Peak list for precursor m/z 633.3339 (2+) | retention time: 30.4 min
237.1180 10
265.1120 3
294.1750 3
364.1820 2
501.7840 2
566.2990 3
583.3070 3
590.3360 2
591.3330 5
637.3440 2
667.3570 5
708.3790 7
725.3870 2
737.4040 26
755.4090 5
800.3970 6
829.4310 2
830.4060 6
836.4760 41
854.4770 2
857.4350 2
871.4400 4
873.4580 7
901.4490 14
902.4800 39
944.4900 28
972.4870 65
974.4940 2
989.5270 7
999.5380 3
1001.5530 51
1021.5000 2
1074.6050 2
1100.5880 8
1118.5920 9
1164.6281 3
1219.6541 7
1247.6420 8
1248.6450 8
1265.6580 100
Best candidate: TYVFRYAAKF
Confidence: 0.99
Mods: none | Molecular formula: C63H88N14O14 | Theoretical neutral mass: 1264.6604 Da | Share of listed intensity explained: 70% | Protein match: Antiviral innate immune response effector IFIT1 (IFIT1, P09914) | Species: Homo sapiens | Residues the ladder does not order: none
Peak assignments:
  294.18 y2
  755.41 y6
  902.48 y7
  1001.55 y8
  1164.63 y9
  265.11 b2
  364.18 b3
  667.36 b5
  830.41 b6
  901.45 b7
  972.49 b8
  1100.59 b9
  237.12 a2
  873.46 a7
  944.49 a8
  1265.66 precursor
  566.30 int YVFR

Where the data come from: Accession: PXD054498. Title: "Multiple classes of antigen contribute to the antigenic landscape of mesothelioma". The sample was prepared from Homo sapiens. Sample details: material: pleural effusion cells; clinical group: epithelioid malignant pleural mesothelioma; extract: HLA class I peptides (W6/32 immunoprecipitation). The peptides went into the measurement without being digested by a protease. Instrument | Bruker Daltonics timsTOF series.